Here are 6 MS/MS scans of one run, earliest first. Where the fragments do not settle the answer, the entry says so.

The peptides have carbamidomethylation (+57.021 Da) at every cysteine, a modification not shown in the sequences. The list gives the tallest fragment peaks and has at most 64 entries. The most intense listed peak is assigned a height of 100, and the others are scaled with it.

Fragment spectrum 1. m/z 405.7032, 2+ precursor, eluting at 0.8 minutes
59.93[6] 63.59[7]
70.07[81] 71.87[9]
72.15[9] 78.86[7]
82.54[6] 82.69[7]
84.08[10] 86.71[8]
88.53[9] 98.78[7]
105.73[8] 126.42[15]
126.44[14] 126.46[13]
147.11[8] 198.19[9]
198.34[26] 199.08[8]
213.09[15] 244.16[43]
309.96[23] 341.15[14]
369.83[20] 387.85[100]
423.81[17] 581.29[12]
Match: no reliable match

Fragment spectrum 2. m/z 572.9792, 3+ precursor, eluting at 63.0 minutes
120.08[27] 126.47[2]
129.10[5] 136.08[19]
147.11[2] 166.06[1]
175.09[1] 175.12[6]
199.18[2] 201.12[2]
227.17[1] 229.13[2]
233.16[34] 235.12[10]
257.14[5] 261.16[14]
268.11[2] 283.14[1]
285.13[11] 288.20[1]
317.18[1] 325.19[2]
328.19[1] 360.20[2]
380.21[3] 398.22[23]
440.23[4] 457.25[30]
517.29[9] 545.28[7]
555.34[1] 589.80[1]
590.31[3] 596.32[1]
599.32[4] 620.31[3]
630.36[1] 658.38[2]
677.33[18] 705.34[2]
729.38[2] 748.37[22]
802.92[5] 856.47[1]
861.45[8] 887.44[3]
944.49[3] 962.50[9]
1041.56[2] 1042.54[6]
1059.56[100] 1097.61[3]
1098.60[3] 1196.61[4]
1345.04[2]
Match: no confident match

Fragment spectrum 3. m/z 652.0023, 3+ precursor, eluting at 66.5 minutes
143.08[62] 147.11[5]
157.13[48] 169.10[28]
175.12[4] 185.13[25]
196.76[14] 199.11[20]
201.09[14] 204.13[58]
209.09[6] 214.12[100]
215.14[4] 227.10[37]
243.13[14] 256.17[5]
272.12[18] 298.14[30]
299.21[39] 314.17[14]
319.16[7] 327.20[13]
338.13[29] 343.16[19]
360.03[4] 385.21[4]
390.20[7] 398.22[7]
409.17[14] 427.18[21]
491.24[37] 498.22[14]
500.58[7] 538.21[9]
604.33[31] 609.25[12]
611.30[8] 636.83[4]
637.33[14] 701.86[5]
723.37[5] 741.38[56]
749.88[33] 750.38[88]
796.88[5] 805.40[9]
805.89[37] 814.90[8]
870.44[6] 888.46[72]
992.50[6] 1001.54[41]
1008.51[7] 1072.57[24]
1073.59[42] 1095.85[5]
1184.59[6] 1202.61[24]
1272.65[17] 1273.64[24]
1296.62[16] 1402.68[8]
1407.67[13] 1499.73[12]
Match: unidentified

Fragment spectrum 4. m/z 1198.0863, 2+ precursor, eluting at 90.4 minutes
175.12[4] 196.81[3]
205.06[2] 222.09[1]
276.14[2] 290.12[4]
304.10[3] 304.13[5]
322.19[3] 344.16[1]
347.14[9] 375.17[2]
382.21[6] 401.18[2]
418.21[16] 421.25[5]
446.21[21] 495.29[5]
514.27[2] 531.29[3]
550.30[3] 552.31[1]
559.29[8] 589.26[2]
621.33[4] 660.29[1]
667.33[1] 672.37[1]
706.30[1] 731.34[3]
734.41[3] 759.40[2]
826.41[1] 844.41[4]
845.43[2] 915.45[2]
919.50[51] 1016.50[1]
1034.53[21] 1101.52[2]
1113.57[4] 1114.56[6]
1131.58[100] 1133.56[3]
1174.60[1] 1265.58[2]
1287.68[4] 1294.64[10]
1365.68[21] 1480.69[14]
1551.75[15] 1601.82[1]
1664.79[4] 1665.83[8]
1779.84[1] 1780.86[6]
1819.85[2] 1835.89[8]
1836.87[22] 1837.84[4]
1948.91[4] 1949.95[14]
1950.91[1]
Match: AAM(ox)GVIGDLADAYPNGQLAEVFR picked at isotope +1
Posterior probability: 90%
Fragment ions:
175.12,y1
322.19,y2
421.25,y3
550.30,y4
621.33,y5
734.41,y6
919.50,y8
1835.89,y17
290.12,b3
347.14,b4
446.21,b5
559.29,b6
731.34,b8
844.41,b9
915.45,b10
1101.52,b12
1016.50,y9-NH3
1113.57,y10-NH3
382.21,b5-CH4SO
495.29,b6-CH4SO
552.31,b7-CH4SO
826.41,b9-H2O
418.21,a5
531.29,a6
304.13,internal M(ox)GV
375.17,internal AM(ox)GV

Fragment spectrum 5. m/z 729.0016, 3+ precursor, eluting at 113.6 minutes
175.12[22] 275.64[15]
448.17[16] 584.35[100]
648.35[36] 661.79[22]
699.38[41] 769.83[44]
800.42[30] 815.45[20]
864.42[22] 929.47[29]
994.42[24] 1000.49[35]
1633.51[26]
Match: not identified

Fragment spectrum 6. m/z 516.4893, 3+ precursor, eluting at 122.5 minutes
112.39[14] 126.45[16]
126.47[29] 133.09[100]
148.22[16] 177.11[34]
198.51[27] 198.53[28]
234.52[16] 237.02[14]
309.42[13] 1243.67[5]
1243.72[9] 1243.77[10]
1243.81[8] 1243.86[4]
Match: not identified

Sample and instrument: The sample originates from Sordaria macrospora. Sample conditions: strain: R19027 (wild type); genotype: wild type; genome: PRJNA391581; material: mycelium; time: 7 days; medium: BMM liquid medium; method: trypsin digestion, pH 8. Proteins were digested with trypsin.